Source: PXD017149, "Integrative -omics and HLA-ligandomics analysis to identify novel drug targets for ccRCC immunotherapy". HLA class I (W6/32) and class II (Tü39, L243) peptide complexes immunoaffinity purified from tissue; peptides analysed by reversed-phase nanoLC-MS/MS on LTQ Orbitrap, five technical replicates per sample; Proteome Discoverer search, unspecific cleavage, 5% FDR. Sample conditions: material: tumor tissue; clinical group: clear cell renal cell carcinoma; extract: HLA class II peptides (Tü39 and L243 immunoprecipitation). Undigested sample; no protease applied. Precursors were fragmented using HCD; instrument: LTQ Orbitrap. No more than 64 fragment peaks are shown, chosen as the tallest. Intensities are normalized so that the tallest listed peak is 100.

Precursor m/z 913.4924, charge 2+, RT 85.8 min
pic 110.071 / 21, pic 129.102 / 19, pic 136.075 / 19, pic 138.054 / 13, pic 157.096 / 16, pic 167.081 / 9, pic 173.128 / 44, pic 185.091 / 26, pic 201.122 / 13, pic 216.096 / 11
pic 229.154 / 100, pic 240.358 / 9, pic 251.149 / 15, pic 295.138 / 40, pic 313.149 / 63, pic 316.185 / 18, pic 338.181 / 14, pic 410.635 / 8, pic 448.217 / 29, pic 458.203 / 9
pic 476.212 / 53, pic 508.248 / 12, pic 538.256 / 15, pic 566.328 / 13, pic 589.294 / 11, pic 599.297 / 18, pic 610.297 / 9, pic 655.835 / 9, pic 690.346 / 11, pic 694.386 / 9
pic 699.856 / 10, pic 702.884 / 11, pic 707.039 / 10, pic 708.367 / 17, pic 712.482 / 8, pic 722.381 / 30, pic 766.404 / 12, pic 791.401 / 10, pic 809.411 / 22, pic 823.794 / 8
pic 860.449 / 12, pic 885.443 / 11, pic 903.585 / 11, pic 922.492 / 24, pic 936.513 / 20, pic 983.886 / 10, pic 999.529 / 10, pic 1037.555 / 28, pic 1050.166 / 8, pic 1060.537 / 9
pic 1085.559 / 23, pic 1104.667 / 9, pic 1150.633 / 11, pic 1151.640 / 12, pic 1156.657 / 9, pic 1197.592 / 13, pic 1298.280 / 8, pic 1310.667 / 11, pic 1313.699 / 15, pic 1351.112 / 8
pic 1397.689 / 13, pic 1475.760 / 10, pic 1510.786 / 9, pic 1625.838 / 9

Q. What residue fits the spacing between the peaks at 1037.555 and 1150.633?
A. A difference of 113.078 is observed; it matches leucine or isoleucine (L/I), residue mass 113.084.

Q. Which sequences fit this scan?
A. SLPSQYITGLAEHLSPL - 99%

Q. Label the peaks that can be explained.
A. 110.071 Imm-H | 136.075 Imm-Y | 173.128 a2 | 201.122 b2 | 229.154 y2 | 295.138 int(PSQ-H2O) | 313.149 int(PSQ) | 316.185 y3 | 338.181 int(HLS) | 476.212 int(PSQY) | 566.328 y5 | 589.294 int(PSQYI) | 690.346 b13-H2O(2+) | 766.404 y7 | 936.513 y9 | 1037.555 y10 | 1150.633 y11 | 1151.640 y11 M+1 | 1313.699 y12 | 1397.689 b13 | 1510.786 b14 | 1625.838 y15

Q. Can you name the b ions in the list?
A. b2, b13 and b14.

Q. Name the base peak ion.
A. m/z 229.154 corresponds to y2, i.e. the last 2 residues (PL), charge 1+.

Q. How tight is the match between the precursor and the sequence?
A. The m/z calculates to 913.4884, so the error is +4.4 ppm.

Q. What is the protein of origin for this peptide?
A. Lysosomal alpha-glucosidase (GAA, P10253), residues 251 to 267.